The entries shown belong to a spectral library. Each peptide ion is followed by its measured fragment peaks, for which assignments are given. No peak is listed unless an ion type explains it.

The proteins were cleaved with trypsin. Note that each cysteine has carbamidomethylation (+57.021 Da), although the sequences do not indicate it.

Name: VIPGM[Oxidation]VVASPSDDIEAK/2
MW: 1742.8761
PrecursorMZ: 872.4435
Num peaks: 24
129.102 39 y1-H2O
130.086 9 y1-NH3
147.113 27 y1
155.082 5 internal PG
171.113 4 internal VA
185.165 18 a2
201.123 5 y2-NH3
218.150 14 y2
302.116 44 internal PGM[Oxidation]
347.193 5 y3
401.185 48 internal PGM[Oxidation]V
460.278 5 y4
500.254 36 internal PGM[Oxidation]VV
571.292 20 internal PGM[Oxidation]VVA
575.303 5 y5
734.370 34 y15-CH4SO^2
757.361 10 y15-H2O^2
766.369 100 y15^2
874.414 49 y8
961.449 49 y9
1014.473 4 y10-H2O
1032.484 76 y10
1131.554 48 y11
1230.615 18 y12
Confidence: 0.98

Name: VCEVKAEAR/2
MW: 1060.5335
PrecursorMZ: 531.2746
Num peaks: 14
84.081 81 imm. K-NH3
101.107 13 imm. K
158.092 7 y1-NH3
175.119 83 y1
232.109 13 a2
246.156 44 y2
260.106 40 b2
389.148 38 b3
401.722 11 y7^2
446.235 22 y4
481.740 100 y8^2
574.328 48 y5
673.399 31 y6
802.441 67 y7
Confidence: 0.99

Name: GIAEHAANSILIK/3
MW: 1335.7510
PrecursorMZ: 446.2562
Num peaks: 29
102.055 6 imm. E
110.071 13 imm. H
129.102 20 y1-H2O
130.086 7 y1-NH3
143.118 100 a2
147.113 20 y1
157.133 11 internal IA-CO
171.113 16 b2
173.092 4 internal AE-CO
185.128 31 internal IA
201.087 11 internal AE
209.103 4 internal HA
260.196 10 y2
267.110 2 internal EH
314.170 13 internal IAE
314.208 1 internal SIL
320.134 4 internal AEH-H2O
338.145 14 internal AEH
373.280 5 y3
409.183 6 internal AEHA
483.790 23 y9^2
539.306 2 y10-H2O^2
539.804 3 y10-NH3^2
573.393 1 y5
583.828 22 y11^2
687.435 3 y6
758.482 6 y7
829.516 12 y8
966.566 2 y9
Confidence: 0.99